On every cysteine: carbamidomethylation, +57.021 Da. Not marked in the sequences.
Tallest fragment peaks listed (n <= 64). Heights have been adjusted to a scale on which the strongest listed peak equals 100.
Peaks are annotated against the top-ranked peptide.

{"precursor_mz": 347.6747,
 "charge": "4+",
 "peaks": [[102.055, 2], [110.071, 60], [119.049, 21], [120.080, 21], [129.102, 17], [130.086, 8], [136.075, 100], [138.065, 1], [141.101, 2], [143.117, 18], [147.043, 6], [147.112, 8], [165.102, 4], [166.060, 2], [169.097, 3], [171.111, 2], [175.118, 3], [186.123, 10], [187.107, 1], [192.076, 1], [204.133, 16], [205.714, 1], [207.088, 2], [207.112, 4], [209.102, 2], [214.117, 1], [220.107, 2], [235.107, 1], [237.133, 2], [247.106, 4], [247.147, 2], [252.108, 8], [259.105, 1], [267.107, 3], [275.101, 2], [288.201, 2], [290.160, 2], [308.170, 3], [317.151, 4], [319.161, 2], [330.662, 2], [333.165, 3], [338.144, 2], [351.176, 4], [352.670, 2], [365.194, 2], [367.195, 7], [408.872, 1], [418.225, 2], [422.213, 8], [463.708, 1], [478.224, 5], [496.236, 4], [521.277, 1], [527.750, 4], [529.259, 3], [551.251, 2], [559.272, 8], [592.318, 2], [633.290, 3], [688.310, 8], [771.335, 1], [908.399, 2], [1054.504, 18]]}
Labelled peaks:
immonium E	102.055
immonium H	110.071
y1-H2O	129.102
y1-NH3	130.086
immonium Y	136.075
int AV-CO	143.117
y1	147.112
int AV	171.111
y2-H2O	186.123
y2-NH3	187.107
y2	204.133
a2	207.112
int AH	209.102
int NV	214.117
b2	235.107
int VH	237.133
int HN	252.108
int HE	267.107
int AVH	308.170
y5²⁺	317.151
int AHE	338.144
int VHN	351.176
y6²⁺	352.670
y3	367.195
y11³⁺	408.872
int AVHN	422.213
y4-H2O	478.224
y4	496.236
y9²⁺	527.750
y5	633.290
y9	1054.504
Best match: YAVHNVAHEYGK, 0.99
Modifications: none
Calculated mass: 1386.6680 Da
Mass error: +1.2 ppm
Explained intensity: 73%
Cleavages seen: 9 of 11
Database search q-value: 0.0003
Precursor neutral mass: 1386.670 Da

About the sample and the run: Proteins were cut into peptides with trypsin. Instrument of acquisition: Q Exactive. Peaks come from MaxQuant's processed lists, in which most multiply charged fragments are given as 1+.